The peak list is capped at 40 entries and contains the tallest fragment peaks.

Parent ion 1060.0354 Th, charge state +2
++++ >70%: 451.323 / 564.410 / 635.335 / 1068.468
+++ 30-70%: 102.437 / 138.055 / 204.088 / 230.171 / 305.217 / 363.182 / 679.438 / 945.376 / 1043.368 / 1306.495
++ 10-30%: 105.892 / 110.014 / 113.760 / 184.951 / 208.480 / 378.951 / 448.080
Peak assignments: 451.323 (y1) | 1068.468 (b8) | 564.410 (y2) | 635.335 (b4) | 679.438 (y3) | 305.217 (whole tag)
Sequences that fit:
1. (+304.21)-GSADGC(+57.02)TDWSVDIK(+304.21) (probable)
Modified residues: a TMTpro tag on the N-terminus, carbamidomethylation on C6 and a TMTpro tag on K14
Chemical formula: C78[13C]14H145N19[15N]4O31S
Theoretical neutral mass: 2118.0549 Da
Error: +0.7 ppm
Explained intensity: 46%
Cleavages seen: 5 of 13
Precursor neutral mass: 2118.056 Da
Order not shown by the fragments: G1-D4, G5-D8, W9-V11

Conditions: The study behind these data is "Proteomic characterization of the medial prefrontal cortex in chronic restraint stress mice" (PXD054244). The biological material was derived from Mus musculus. Conditions of this sample: material: medial prefrontal cortex. Proteins were cut into peptides with trypsin. MS/MS acquired on Orbitrap Fusion Lumos.